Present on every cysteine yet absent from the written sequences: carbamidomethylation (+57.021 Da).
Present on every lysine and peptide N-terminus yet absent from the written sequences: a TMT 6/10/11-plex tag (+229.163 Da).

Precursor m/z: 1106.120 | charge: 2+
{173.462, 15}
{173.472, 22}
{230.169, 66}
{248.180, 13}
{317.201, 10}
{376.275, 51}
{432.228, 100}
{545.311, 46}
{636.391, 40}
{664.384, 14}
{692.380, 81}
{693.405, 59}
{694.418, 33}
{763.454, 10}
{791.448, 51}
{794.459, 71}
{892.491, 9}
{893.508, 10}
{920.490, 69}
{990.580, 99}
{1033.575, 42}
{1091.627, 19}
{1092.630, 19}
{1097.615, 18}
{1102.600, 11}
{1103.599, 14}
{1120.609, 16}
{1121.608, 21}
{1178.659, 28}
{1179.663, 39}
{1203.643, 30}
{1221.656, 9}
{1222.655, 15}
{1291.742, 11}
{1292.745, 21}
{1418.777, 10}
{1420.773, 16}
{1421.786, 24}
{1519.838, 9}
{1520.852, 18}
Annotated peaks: {"y1 +K": 376.275, "y3 +PY": 636.391, "y4 +G": 693.405, "y5 +T": 794.459, "y7 +PV": 990.580, "y8 +T": 1091.627, "y9 +S": 1178.659, "y10 +L": 1291.742, "y11 +E": 1420.773, "b1 +S": 317.201, "b2 +D": 432.228, "b3 +L": 545.311, "b4 +F": 692.380, "b5 +V": 791.448, "b6 +E": 920.490, "b7 +L": 1033.575, "b8 +S": 1120.609, "b9 +T": 1221.656, "b8-H2O": 1102.600, "b9-H2O": 1203.643, "a4": 664.384, "a5": 763.454, "a6": 892.491, "tag ion": 230.169, "y8 M+1": 1092.630, "b8-H2O M+1": 1103.599, "b8 M+1": 1121.608, "y9 M+1": 1179.663, "y11 M+1": 1421.786}
Interpretation: SDLFVELSTPVTGPYK, 0.99
Elemental formula: C97[13C]8H165N19[15N]2O30; Theoretical neutral mass: 2210.2240 Da; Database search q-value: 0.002; Protein: aldehyde dehydrogenase (NAD(+)) (CTHT_0006570, G0RYG1); Residues: 95-110; Taxon: Chaetomium thermophilum; Observed mass: 2210.225 Da; Cleavage: one end was not made by the enzyme; Stretches of unproven order: P10-V11, P14-Y15

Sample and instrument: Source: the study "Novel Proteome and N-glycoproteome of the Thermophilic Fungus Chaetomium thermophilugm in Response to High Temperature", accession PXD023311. Biological source: Thermochaetoides thermophila. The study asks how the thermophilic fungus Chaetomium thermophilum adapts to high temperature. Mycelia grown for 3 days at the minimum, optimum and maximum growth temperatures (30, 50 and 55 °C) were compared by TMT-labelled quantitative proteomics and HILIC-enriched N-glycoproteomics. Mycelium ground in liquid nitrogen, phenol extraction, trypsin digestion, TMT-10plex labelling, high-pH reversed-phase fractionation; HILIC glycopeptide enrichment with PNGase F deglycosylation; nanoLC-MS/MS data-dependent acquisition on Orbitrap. Experimental condition: strain: CGMCC 3.17990; material: mycelium; medium: CCM medium; time: 3 days growth; temperature: 30, 50 and 55 °C mixed in one TMT set; fraction: 11. The digestion used trypsin. Acquisition details: instrument Q Exactive Plus, fragmentation HCD.